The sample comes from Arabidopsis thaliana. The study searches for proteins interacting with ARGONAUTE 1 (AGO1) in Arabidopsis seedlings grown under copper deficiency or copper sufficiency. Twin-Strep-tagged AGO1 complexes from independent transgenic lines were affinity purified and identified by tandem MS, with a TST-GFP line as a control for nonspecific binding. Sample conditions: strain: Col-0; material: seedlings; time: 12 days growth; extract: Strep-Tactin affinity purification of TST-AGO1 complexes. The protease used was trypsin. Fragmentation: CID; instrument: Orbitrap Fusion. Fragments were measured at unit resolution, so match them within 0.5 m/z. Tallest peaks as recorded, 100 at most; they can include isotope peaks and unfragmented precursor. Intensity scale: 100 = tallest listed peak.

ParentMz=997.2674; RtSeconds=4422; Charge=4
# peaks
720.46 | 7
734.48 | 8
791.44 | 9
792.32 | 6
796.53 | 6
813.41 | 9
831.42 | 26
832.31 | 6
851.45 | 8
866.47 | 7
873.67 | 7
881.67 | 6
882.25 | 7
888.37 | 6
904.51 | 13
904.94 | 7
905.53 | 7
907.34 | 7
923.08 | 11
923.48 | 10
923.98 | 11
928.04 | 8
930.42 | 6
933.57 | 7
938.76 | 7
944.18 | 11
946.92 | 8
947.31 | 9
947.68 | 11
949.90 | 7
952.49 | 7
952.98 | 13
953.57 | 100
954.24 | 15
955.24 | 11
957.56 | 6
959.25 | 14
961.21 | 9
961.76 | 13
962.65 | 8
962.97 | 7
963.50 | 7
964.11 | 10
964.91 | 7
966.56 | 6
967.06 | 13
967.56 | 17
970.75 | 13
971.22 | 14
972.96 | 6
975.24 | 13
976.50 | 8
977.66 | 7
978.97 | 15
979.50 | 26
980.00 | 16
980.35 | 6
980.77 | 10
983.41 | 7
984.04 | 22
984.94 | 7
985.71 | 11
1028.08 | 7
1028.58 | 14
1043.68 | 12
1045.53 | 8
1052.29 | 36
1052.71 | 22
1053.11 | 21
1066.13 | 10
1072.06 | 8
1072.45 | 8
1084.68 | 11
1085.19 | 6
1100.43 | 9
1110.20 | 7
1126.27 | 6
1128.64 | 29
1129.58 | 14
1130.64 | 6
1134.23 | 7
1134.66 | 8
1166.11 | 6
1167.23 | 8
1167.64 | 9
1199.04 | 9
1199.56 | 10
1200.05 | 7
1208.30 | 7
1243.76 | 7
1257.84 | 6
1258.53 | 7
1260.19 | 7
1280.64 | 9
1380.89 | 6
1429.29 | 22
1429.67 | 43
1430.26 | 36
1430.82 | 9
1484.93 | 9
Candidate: ETMKNAGVPTVPGSDGLLQSTEEAVRVANEIGFPVMIK as its M+1 isotope
Match confidence: fairly high
Runners-up: none close
Modifications: none | Elemental formula: C173H286N46O57S2 | Intensity explained: 26% | Bonds covered: 7 of 37 | Observed mass: 3985.040 Da (M+1 peak) | Order not fixed by the main ion series: E1-V8, P9-V11, G13-Q19, S20-E30, F33-K38
Marked peaks: 734.48 -> y6, 791.44 -> y7, 813.41 -> b8-H2O, 831.42 -> b8, 832.31 -> b8 13C, 904.51 -> y8, 953.57 -> y27+++, 1045.53 -> y19++, 1052.29 -> y30+++, 1128.64 -> b11, 1129.58 -> b11 13C, 1380.89 -> y26++, 1429.67 -> y27++